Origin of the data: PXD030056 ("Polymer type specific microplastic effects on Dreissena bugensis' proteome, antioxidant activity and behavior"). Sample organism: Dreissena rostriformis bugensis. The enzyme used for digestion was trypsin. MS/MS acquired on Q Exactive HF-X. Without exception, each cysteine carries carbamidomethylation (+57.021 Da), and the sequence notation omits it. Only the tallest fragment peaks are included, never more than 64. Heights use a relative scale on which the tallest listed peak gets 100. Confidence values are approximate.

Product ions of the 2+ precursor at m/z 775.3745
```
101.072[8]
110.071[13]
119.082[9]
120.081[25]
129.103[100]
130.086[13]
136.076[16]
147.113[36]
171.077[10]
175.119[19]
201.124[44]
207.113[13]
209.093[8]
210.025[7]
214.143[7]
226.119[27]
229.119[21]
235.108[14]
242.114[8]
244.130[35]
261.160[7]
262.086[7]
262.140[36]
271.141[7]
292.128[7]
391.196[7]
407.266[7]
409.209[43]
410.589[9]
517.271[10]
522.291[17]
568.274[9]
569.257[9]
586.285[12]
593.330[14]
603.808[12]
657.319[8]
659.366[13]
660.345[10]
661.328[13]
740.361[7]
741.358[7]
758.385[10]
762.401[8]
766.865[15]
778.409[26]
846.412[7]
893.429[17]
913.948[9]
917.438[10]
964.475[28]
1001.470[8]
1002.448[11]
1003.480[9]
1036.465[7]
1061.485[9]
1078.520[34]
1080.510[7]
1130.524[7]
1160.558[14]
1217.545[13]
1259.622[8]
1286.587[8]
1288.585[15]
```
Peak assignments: immonium Q (101.072) | immonium F (120.081) | y1-H2O (129.103) | y1-NH3 (130.086) | y1 (147.113) | a2 (201.124) | b2 (229.119) | y2-H2O (244.130) | internal LF (261.160) | y2 (262.140) | y3-H2O (391.196) | y3 (409.209) | y4 (522.291) | b5-H2O (568.274) | b5-NH3 (569.257) | b5 (586.285) | y5 (593.330) | y11^2 (603.808) | b6 (657.319) | y12^2 (661.328) | p-NH3^2 (766.865) | y7 (778.409) | y8 (893.429) | y9 (964.475) | y10-NH3 (1061.485) | y10 (1078.520)
Proposed sequence: DLDKNADGQALFDK
Conf.: 99%
Other possibilities: none
Molecular formula: C66H104N18O25 | Theoretical neutral mass: 1548.7420 Da | Error: -4.9 ppm | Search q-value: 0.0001 | Stretches of unproven order: D1-L2, G8-Q9